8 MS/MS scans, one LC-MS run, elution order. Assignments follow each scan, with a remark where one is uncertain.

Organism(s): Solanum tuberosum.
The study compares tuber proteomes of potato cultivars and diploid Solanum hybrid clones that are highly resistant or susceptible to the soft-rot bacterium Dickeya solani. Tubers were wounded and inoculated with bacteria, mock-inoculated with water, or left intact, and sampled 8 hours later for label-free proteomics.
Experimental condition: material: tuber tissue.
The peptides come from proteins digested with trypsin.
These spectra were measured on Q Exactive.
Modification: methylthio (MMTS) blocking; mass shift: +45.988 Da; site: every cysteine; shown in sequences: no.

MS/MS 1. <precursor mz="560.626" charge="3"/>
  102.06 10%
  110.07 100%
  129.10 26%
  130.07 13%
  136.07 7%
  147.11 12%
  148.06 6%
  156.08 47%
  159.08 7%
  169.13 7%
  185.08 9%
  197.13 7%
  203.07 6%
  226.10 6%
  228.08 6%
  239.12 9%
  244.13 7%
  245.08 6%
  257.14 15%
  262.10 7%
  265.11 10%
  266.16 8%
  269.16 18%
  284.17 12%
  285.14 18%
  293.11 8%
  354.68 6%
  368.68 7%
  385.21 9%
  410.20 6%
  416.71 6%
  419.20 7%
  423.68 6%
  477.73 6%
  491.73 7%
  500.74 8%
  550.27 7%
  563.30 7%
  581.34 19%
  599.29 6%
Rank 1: HFKGEHTYVPVTHK
Confidence: confident, 99%
Modified residues: none
Theoretical neutral mass: 1678.8580 Da
Order not shown by the fragments: H1-F2, K3-E5, P10-V11
Assigned peaks: {"102.06": "imm(E)", "110.07": "imm(H)", "129.10": "y1-H2O", "147.11": "y1", "197.13": "int(VP)", "257.14": "a2", "266.16": "y2-H2O", "284.17": "y2", "285.14": "b2", "368.68": "b6++", "385.21": "y3", "410.20": "b7-H2O++", "419.20": "b7++", "491.73": "b8-H2O++", "500.74": "b8++", "550.27": "b9++", "581.34": "y5", "599.29": "b5"}

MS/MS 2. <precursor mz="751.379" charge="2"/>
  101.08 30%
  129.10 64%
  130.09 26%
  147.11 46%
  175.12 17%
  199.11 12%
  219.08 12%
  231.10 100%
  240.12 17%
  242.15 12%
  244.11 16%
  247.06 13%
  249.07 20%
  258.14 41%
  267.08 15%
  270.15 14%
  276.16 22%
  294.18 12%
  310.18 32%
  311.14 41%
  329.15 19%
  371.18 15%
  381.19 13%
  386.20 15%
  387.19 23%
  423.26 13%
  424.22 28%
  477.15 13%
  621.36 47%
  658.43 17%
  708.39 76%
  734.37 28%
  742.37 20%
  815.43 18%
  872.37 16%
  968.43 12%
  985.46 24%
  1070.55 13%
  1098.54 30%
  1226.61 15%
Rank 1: QDVERDELLQEK
Confidence: fairly confident, 90%
Modified residues: none
Theoretical neutral mass: 1500.7420 Da
Order not shown by the fragments: Q1-E7
Assigned peaks: {"129.10": "y1-H2O", "130.09": "y1-NH3", "147.11": "y1", "276.16": "y2", "386.20": "y3-H2O", "387.19": "y3-NH3", "742.37": "parent-H2O++", "872.37": "b7", "968.43": "b8-NH3", "985.46": "b8", "1070.55": "a9", "1098.54": "b9", "1226.61": "b10"}

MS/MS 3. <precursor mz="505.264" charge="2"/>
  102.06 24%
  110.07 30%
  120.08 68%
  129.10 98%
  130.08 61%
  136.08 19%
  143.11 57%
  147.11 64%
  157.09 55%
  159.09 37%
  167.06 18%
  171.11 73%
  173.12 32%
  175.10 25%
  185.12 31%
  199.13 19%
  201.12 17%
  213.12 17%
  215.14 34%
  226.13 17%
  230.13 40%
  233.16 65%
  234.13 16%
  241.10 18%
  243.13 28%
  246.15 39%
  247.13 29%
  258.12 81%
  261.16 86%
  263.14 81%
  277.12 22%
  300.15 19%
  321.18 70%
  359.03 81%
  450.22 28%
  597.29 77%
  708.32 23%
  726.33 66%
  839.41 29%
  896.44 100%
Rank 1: LGLEFESSK
Confidence: confident, 99%
Modified residues: none
Theoretical neutral mass: 1008.5128 Da
Order not shown by the fragments: S7-K9
Assigned peaks: {"120.08": "imm(F)", "171.11": "b2", "321.18": "y3", "450.22": "y4", "597.29": "y5", "708.32": "y6-H2O", "726.33": "y6", "839.41": "y7", "896.44": "y8"}

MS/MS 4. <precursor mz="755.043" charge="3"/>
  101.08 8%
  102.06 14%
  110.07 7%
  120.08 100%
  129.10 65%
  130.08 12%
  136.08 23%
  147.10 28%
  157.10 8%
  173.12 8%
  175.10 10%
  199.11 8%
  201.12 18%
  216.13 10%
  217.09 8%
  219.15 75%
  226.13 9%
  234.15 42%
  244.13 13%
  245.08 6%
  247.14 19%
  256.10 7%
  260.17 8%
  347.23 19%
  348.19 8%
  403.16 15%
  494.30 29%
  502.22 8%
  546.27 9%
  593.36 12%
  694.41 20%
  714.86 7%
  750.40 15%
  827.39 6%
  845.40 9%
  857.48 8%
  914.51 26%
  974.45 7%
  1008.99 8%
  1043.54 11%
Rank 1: FVKDKAEGTDEEGYTVFISK
Confidence: confident, 99%
Modified residues: none
Theoretical neutral mass: 2262.1056 Da
Order not shown by the fragments: F1-V2, K3-D10, S19-K20
Assigned peaks: {"120.08": "imm(F)", "129.10": "y1-H2O", "136.08": "imm(Y)", "219.15": "a2", "234.15": "y2", "244.13": "int(KD)", "245.08": "int(DE)", "247.14": "b2", "347.23": "y3", "348.19": "int(TVF)", "494.30": "y4", "546.27": "b10++", "593.36": "y5", "694.41": "y6", "857.48": "y7", "914.51": "y8", "1008.99": "y18++", "1043.54": "y9"}

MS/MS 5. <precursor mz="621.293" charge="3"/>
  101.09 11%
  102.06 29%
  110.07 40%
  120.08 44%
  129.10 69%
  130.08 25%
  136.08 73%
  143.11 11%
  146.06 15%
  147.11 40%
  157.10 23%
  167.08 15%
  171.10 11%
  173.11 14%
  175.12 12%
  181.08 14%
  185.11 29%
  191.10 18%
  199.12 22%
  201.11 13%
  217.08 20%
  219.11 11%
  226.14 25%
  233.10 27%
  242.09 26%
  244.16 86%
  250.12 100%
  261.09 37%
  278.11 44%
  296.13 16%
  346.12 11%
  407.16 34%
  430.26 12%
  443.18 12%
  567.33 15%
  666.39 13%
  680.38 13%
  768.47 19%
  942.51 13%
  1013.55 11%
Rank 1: NYEPSEEAFDIHSVPK
Confidence: fairly confident, 90%
Modified residues: none
Theoretical neutral mass: 1860.8530 Da
Order not shown by the fragments: N1-Y2, P4-E7, F9-I11, S13-V14, P15-K16
Assigned peaks: {"110.07": "imm(H)", "120.08": "imm(F)", "129.10": "y1-H2O", "136.08": "imm(Y)", "217.08": "int(SE)", "219.11": "int(AF)", "244.16": "y2", "250.12": "a2", "261.09": "b2-NH3", "278.11": "b2", "346.12": "int(SEE)", "407.16": "b3", "430.26": "y4", "443.18": "int(EPSE)", "567.33": "y5", "942.51": "y8", "1013.55": "y9"}

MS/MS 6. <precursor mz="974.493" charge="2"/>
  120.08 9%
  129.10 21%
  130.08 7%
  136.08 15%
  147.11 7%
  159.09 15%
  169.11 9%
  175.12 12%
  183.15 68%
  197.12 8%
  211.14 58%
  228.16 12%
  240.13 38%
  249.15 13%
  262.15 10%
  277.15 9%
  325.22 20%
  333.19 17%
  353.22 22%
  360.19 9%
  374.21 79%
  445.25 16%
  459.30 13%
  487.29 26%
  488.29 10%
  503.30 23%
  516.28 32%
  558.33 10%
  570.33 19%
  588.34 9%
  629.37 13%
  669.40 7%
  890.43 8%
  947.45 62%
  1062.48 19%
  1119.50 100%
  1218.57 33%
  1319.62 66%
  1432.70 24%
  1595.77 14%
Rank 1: AAPIYITVGDGGNSEGLASR
Confidence: confident, 99%
Modified residues: none
Theoretical neutral mass: 1946.9698 Da
Order not shown by the fragments: A1-P3, G12-E15, G16-L17
Assigned peaks: {"136.08": "imm(Y)", "175.12": "y1", "183.15": "int(PI-CO)", "211.14": "int(PI)", "240.13": "b3", "262.15": "y2", "277.15": "int(IY)", "333.19": "y3", "353.22": "b4", "374.21": "int(PIY)", "445.25": "int(APIY)", "487.29": "int(PIYI)", "488.29": "a5", "503.30": "y5", "516.28": "b5", "588.34": "int(PIYIT)", "629.37": "b6", "890.43": "y9", "947.45": "y10", "1062.48": "y11", "1119.50": "y12", "1218.57": "y13", "1319.62": "y14", "1432.70": "y15", "1595.77": "y16"}

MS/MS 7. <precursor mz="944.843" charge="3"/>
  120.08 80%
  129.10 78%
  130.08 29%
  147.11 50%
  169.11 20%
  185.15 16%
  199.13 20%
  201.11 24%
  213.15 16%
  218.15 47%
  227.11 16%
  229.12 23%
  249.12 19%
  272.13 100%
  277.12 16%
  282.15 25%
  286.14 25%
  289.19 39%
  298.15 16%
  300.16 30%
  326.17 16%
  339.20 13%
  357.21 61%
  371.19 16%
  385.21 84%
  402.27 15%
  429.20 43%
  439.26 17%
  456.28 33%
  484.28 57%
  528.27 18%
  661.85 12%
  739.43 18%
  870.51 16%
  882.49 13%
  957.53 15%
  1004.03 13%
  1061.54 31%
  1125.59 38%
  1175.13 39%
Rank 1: VGDLVVKDQDFIEATREPGITFLAAK
Confidence: fairly confident, 90%
Modified residues: none
Theoretical neutral mass: 2831.5069 Da
Order not shown by the fragments: V1-D3, Q9-D10, F11-F22
Assigned peaks: {"120.08": "imm(F)", "129.10": "a2", "147.11": "y1", "218.15": "y2", "272.13": "b3", "286.14": "int(GDL)", "289.19": "y3", "357.21": "a4", "385.21": "b4", "402.27": "y4", "456.28": "a5", "484.28": "b5", "882.49": "y16++", "1004.03": "y18++", "1061.54": "y19++", "1125.59": "y20++", "1175.13": "y21++"}

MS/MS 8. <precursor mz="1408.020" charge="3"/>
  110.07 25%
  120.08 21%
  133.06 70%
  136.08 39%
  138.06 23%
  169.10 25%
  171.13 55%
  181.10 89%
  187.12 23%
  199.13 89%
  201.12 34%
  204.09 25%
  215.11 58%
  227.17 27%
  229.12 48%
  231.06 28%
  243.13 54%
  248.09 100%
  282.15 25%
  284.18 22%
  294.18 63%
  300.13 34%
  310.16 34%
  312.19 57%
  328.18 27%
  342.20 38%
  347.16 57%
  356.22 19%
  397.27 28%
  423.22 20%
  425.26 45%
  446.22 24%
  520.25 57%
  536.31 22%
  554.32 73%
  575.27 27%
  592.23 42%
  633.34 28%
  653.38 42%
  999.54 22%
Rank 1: FRTDLPTGGLANVAATFMNLHGFEAPSDYEPTLIEVVDN
Confidence: tentative, 60%
Assigned peaks: {"110.07": "imm(H)", "120.08": "imm(F)", "133.06": "y1", "136.08": "imm(Y)", "231.06": "y2-NH3", "248.09": "y2", "294.18": "int(LPT-H2O)", "312.19": "int(LPT)", "347.16": "y3", "356.22": "int(LIE)", "446.22": "y4", "520.25": "b4", "554.32": "int(PTLIE)", "575.27": "y5", "592.23": "int(PSDYE)", "633.34": "b5", "653.38": "int(PTLIEV)", "999.54": "y9"}